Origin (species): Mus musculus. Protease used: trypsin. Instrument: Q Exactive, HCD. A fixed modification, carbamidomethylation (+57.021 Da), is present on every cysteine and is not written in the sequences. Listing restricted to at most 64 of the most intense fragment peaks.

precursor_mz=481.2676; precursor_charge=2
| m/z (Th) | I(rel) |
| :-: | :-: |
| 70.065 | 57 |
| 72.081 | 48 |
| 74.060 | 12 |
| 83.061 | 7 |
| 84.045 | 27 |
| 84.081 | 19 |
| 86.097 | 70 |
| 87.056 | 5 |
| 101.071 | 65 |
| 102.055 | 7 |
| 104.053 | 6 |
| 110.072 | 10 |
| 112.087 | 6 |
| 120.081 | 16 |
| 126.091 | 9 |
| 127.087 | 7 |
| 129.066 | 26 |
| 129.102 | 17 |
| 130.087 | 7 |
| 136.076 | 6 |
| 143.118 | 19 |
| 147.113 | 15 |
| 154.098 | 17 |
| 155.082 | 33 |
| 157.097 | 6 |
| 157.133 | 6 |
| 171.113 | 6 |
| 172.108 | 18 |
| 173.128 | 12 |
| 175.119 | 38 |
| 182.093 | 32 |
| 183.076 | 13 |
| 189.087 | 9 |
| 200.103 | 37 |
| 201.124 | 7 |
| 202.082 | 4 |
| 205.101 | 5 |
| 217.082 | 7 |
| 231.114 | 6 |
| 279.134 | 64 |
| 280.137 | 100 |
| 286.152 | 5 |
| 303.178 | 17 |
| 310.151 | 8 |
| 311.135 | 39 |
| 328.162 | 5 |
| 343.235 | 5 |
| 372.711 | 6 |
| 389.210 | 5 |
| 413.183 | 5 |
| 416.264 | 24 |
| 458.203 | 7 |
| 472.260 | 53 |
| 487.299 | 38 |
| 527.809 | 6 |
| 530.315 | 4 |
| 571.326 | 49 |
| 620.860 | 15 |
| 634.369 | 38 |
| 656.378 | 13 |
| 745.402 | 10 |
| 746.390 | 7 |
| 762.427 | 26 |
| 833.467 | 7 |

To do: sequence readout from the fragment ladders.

For the precursor at m/z 481.2676 in charge state 2+, the neutral mass is 960.521 Da.

y-ion series, C-terminus onward, starting at 19.018 (water plus a proton):
y1 175.119: +156.101 = R
y2 303.178: +128.059 = Q
y3 416.264: +113.086 = L/I
y4 487.299: +71.035 = A
y5 634.369: +147.070 = F
y6 762.427: +128.058 = Q
y7 833.467: +71.040 = A
MH+ exceeds the last y ion by 128.06, corresponding to Q

b ladder from the N-terminus, baseline proton = 1.007:
b2 200.103: +199.096 = a gap, perhaps A + Q
b3 328.162: +128.059 = Q

The match is QAQFALQR (calculated mass 960.514 Da). The steps do not tell L from I, so the letters chosen there are not shown by the ladders.

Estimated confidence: secure, 99%
Peak annotations: [(175.119, "y1"), (303.178, "y2"), (416.264, "y3"), (487.299, "y4"), (634.369, "y5"), (762.427, "y6"), (833.467, "y7"), (200.103, "b2"), (328.162, "b3"), (286.152, "y2-NH3"), (745.402, "y6-NH3"), (182.093, "b2-H2O"), (183.076, "b2-NH3"), (310.151, "b3-H2O"), (311.135, "b3-NH3"), (458.203, "b4-NH3"), (101.071, "a1"), (172.108, "a2"), (472.260, "precursor-H2O++"), (84.045, "Q-NH3 immonium"), (86.097, "L/I immonium"), (112.087, "R-NH3 immonium"), (120.081, "F immonium")]